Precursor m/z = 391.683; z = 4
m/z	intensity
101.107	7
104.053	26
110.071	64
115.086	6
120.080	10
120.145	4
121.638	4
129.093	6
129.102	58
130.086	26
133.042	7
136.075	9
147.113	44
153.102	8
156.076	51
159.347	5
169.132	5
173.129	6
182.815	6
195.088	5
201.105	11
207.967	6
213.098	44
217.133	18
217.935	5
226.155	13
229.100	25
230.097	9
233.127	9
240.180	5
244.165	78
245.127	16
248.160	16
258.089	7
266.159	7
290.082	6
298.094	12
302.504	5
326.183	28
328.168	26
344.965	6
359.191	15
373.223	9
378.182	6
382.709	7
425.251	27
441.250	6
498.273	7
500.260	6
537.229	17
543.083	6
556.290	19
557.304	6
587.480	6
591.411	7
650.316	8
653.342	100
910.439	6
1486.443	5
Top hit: MPC[Carbamidomethyl]HKPYLC[Carbamidomethyl]ETK
Reliability: almost certain, 99%
PTMs: carbamidomethylation on C3 and carbamidomethylation on C9
Elemental formula: C67H106N18O19S3
Calculated mass: 1562.7044 Da
Explained intensity: 35%
Cleavages seen: 6 of 11
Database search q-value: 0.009
Observed mass: 1562.703 Da
Identified fragments:
110.07,Imm-H
129.10,y1-H2O
147.11,y1
130.09,y1-NH3
104.05,Imm-M
229.10,b2
537.23,y4
248.16,y2
359.19,y3-H2O
201.11,a2
136.08,Imm-Y
650.32,y5
133.04,Imm-C(cam)
101.11,Imm-K
910.44,y7

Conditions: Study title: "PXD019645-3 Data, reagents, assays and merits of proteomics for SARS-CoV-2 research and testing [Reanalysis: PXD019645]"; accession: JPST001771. The study provides deep proteomes of cell line models used in SARS-CoV-2 research (Calu-3, Caco-2, ACE2-transfected A549, Vero E6) and follows proteome changes upon SARS-CoV-2 infection of Vero E6 cells. It also builds spectral libraries for DIA and PRM assays of viral proteins. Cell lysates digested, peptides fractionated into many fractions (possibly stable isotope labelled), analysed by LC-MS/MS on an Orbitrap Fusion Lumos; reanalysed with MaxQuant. The sample: material: cells. Digestion: trypsin. Measurements were performed with Orbitrap Fusion Lumos as the instrument.